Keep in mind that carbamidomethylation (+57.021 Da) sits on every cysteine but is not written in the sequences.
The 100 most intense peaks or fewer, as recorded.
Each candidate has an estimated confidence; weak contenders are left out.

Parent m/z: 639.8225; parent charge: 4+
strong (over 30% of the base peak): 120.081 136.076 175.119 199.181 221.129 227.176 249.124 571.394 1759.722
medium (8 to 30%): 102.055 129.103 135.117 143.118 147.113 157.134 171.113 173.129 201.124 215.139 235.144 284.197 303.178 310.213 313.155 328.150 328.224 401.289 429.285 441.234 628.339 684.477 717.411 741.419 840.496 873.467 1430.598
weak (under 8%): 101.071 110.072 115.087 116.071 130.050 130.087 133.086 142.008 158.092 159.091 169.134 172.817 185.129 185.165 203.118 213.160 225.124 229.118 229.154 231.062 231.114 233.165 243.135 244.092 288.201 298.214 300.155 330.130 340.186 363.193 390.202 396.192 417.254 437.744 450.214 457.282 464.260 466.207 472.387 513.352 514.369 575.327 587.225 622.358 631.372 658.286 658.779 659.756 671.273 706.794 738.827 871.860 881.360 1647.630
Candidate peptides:
1. IGSGPQDHAHDAEDVDDLIGILLR: 90%
Chemical formula: C109H174N32O39; Calculated mass: 2555.2616 Da; Matched intensity: 33%; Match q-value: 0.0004; Protein: Paraflagellar rod component (Tb10.6k15.0140, Q389W3); Protein positions: 76-99; Species: Trypanosoma brucei; Measured neutral mass: 2555.261 Da; Residues the ladder does not order: I1-G2, S3-E13, V15-D17
What each peak is: 175.12 (y(1)) | 288.20 (y(2)) | 401.29 (y(3)) | 514.37 (y(4)) | 571.39 (y(5)) | 684.48 (y(6)) | 171.11 (b(2)) | 658.29 (b(13) 2+) | 1430.60 (b(14)) | 1759.72 (b(17)) | 158.09 (y(1)-NH3) | 706.79 (b(14)-H2O 2+) | 871.86 (b(17)-NH3 2+) | 143.12 (a(2)) | 284.20 (int. LIG) | 330.13 (int. DVD) | 101.07 (imm Q) | 102.06 (imm E) | 110.07 (imm H)

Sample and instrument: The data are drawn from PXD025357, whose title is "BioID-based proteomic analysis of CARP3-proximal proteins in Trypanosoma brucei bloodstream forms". The sample material stems from Trypanosoma brucei. Experimental condition: material: cells; time: bloodstream form. Protease used: trypsin. Tandem mass spectra were obtained on Q Exactive. Charge deconvolution was applied to those fragments whose charge was readable.